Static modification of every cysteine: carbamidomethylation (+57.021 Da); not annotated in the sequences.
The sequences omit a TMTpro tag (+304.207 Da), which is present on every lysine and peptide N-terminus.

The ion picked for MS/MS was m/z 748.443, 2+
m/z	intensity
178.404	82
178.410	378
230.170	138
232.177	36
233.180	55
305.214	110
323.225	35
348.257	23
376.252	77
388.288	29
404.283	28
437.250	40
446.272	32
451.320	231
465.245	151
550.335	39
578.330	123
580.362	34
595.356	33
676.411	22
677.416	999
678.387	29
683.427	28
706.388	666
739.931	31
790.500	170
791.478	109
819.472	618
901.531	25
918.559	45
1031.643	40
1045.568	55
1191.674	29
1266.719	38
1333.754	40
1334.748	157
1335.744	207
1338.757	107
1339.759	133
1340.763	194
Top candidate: CLQIPEK (prob. 0.99)
PTMs: only the fixed ones | Chemical formula: C54[13C]14H116N12[15N]4O18S | Matched intensity: 65% | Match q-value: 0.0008 | Species: Homo sapiens | Neutral mass: 1494.871 Da
Peak assignments: 451.320 y1 +K, 580.362 y2 +E, 677.416 y3 +P, 790.500 y4 +I, 918.559 y5 +Q, 1031.643 y6 +L, 465.245 b1 +C, 578.330 b2 +L, 706.388 b3 +Q, 819.472 b4 +I, 1045.568 b6 +PE, 901.531 y5-NH3, 437.250 a1, 550.335 a2, 678.387 a3, 791.478 a4, 739.931 precursor-NH3^2, 305.214 whole tag

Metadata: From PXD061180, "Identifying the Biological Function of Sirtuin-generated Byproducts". Organism of origin: Homo sapiens. Conditions of this sample: strain: HCT116; material: cell lysate; extract: soluble fraction after 48-58 °C heat gradient; multiplexed treatments: water control, O-acetyl-ADP-ribose, ADP-ribose, nicotinamide, NAD, AMP (1 mM each). Proteolytic enzyme: trypsin. Spectra from Orbitrap Fusion Lumos, fragmentation method HCD.